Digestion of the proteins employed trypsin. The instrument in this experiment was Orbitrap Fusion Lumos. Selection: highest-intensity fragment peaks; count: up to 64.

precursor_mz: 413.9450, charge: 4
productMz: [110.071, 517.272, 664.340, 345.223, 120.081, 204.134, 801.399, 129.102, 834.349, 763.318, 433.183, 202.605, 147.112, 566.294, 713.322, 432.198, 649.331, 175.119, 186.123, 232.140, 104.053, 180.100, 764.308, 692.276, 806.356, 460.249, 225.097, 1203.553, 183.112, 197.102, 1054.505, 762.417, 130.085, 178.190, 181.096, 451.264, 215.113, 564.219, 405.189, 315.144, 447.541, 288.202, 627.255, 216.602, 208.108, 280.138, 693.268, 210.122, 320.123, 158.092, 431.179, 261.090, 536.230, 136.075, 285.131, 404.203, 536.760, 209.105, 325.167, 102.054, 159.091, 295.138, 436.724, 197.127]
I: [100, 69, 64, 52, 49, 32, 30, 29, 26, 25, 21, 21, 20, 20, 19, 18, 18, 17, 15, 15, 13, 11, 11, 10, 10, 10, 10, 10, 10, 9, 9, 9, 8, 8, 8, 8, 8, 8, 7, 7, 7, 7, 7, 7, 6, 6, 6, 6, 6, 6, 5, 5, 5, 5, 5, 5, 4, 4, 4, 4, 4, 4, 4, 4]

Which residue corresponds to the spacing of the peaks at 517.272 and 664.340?
Here the gap is 147.068, a match for phenylalanine (F) with its residue mass of 147.068.

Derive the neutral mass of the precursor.
1651.751 Da; that is (m/z − 1.00728) times 4.

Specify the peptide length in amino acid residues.
Length: 15 residues.

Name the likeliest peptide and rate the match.
QPSHMEAAHFGDLGR (prob. 99%)

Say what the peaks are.
102.054: Imm-E, 104.053: Imm-M, 110.071: Imm-H, 120.081: Imm-F, 158.092: y1-NH3, 175.119: y1, 197.102: internal-SH-CO, 208.108: b2-H2O, 215.113: y2-NH3, 216.602: b4-H2O++, 225.097: internal-SH, 232.140: y2, 261.090: internal-ME, 280.138: internal-AAH, 285.131: internal-HF, 295.138: b3-H2O, 320.123: internal-FGD, 345.223: y3, 432.198: b4-H2O, 433.183: b4-NH3, 436.724: y8++, 447.541: y12+++, 460.249: y4, 517.272: y5, 536.760: y10++, 564.219: b5-NH3, 664.340: y6, 692.276: b6-H2O, 693.268: b6-NH3, 763.318: b7-H2O, 801.399: y7, 834.349: b8-H2O, 1054.505: y10-H2O, 1203.553: y11

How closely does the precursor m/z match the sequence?
We calculate m/z 413.9454, so the error is -1.0 ppm.